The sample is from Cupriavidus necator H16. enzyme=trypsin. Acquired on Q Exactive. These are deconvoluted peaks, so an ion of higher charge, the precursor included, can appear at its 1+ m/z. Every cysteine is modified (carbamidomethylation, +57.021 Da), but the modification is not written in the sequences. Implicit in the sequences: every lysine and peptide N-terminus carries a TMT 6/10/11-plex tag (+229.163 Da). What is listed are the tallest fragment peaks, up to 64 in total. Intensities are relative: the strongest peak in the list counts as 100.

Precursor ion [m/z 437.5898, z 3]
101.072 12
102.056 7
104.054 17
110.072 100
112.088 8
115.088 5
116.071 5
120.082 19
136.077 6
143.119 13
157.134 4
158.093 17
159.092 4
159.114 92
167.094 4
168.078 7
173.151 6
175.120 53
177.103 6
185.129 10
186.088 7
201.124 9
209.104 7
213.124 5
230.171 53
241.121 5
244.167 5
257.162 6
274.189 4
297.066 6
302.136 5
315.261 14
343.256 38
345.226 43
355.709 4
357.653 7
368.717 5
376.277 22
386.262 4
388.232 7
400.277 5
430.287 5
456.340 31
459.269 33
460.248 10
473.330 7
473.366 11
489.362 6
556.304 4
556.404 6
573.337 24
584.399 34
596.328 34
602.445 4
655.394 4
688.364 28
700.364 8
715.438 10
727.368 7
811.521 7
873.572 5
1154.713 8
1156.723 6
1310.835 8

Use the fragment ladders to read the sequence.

The 3+ precursor at m/z 437.5898 corresponds to a neutral mass of 1309.748 Da.

In the y series, reading runs from the C-terminus and begins at water plus a proton (19.018):
y1 175.120: +156.102 = R
y2 274.189: +99.069 = V
y3 388.232: +114.043 = N
y4 459.269: +71.037 = A
y5 596.328: +137.059 = H
y6 727.368: +131.040 = M
Final y -> MH+: 583.39 = a gap that this step does not resolve

b series | from N-terminus | start H+ (1.007):
b1 343.256: +342.249 = L/I with the terminal +229.16
b2 456.340: +113.084 = L/I
b3 584.399: +128.059 = Q
b4 715.438: +131.039 = M

Peptide: ILQMHANVR | calculated mass: 1309.749 Da. The ladders do not distinguish L from I.

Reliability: confident, 99%
Fragment annotation: 175.12 (y1); 274.19 (y2); 388.23 (y3); 459.27 (y4); 596.33 (y5); 727.37 (y6); 343.26 (b1); 456.34 (b2); 584.40 (b3); 715.44 (b4); 158.09 (y1-NH3); 257.16 (y2-NH3); 315.26 (a1); 556.40 (a3); 186.09 (internal-AN); 209.10 (internal-HA); 101.07 (Imm-Q); 104.05 (Imm-M); 110.07 (Imm-H); 112.09 (Imm-R-NH3); 230.17 (tag ion)